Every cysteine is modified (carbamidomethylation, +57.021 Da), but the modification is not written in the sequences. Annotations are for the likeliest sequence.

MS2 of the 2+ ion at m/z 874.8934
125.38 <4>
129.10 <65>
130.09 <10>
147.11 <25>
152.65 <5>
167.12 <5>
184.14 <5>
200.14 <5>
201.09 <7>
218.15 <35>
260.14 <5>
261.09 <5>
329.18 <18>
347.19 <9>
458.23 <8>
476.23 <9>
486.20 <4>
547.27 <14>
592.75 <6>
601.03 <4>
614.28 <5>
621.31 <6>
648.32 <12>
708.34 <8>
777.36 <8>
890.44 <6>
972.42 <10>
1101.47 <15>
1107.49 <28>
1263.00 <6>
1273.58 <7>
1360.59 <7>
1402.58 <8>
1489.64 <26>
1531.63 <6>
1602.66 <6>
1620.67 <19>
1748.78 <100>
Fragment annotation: {"y1 +K": 147.11, "y2 +A": 218.15, "y3 +E": 347.19, "y4 +E": 476.23, "y5 +A": 547.27, "y6 +T": 648.32, "y7 +E": 777.36, "y8 +L": 890.44, "y10 +GC": 1107.49, "y13 +D(-18.01)GV": 1360.59, "y14 +E": 1489.64, "y15 +M": 1620.67, "b2 +KM": 260.14, "b4 +ED(-18.01)": 486.20, "b9": 972.42, "b10 +E": 1101.47, "b13 +TAE": 1402.58, "b14 +E": 1531.63, "b15 +A": 1602.66, "y1-H2O": 129.10, "y1-NH3": 130.09, "y2-H2O": 200.14, "y3-H2O": 329.18, "y4-H2O": 458.23, "b11-H2O(2+)": 592.75, "p": 1748.78, "int(AE)": 201.09, "int(ME)": 261.09}
Possible sequences:
1) KMED(-18.01)GVGCLETAEEAK (confidence 85%)
Intensity explained: 90%
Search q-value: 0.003
Organism: Rattus norvegicus
Neutral mass: 1747.772 Da

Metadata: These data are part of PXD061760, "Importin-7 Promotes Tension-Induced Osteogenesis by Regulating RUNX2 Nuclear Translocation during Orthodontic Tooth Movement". The origin of the sample is Rattus norvegicus. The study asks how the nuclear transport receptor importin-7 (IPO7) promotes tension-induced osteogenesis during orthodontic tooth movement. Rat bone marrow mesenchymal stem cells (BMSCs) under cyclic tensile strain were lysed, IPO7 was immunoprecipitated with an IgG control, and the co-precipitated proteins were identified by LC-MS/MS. Conditions of this sample: material: bone marrow mesenchymal stem cells (lysate); pull-down: IgG control; extract: immunoprecipitate. Digest: trypsin. Mass spectrometer used: Q Exactive. Multiply charged fragments may be listed at their singly charged m/z, since the data were charge-deconvoluted.